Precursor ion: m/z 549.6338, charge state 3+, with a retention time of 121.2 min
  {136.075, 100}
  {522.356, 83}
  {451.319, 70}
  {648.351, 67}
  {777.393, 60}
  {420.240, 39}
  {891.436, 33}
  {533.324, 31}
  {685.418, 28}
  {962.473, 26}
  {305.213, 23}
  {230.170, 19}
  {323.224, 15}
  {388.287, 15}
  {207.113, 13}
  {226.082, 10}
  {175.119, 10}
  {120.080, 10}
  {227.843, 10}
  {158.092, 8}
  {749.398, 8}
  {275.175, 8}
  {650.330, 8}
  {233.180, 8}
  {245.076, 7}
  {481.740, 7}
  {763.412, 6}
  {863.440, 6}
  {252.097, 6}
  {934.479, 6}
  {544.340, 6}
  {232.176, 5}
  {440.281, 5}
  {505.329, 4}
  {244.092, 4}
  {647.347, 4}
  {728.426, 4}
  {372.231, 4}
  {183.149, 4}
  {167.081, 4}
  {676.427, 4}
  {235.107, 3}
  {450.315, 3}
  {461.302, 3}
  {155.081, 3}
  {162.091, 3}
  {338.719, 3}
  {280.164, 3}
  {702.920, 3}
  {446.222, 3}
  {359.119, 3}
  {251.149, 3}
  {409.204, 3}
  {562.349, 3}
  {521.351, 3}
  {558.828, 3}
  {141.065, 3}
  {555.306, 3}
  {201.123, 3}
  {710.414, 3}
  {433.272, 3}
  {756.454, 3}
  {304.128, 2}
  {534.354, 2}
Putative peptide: (tmtpro)-DIDENAYAK(tmtpro) 0.99
Mods: a TMTpro tag on the N-terminus and a TMTpro tag on K9; Calculated monoisotopic mass: 1645.8808 Da; Error: -0.8 ppm; Cleavages seen: 8 of 8; Protein: 26S proteasome non-ATPase regulatory subunit 2 (PSMD2, Q13200); Residues: 220-228; Observed mass: 1645.880 Da
Fragment matches:
| m/z | ion |
|---|---|
| 451.319 | y1 +K(tmtpro) |
| 522.356 | y2 +A |
| 685.418 | y3 +Y |
| 756.454 | y4 +A |
| 420.240 | b1 +(tmtpro)-D |
| 533.324 | b2 +I |
| 648.351 | b3 +D |
| 777.393 | b4 +E |
| 891.436 | b5 +N |
| 962.473 | b6 +A |
| 505.329 | a2 |
| 749.398 | a4 |
| 863.440 | a5 |
| 934.479 | a6 |
| 207.113 | int(AY-CO) |
| 226.082 | int(EN-H2O) |
| 235.107 | int(AY) |
| 244.092 | int(EN) |
| 245.076 | int(DE) |
| 359.119 | int(DEN) |
| 136.075 | imm(Y) |
| 305.213 | cleaved tag |

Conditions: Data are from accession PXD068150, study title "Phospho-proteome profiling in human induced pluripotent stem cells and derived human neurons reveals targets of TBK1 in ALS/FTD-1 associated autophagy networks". The sample was sourced from Homo sapiens. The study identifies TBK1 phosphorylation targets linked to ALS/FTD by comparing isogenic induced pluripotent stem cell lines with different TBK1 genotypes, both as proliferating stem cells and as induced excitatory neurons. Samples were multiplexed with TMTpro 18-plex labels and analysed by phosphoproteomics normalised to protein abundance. Conditions of this sample: method: TMTpro 18-plex, Orbitrap HCD MS2. Protease for the digest: trypsin. The peptide ions were fragmented by HCD.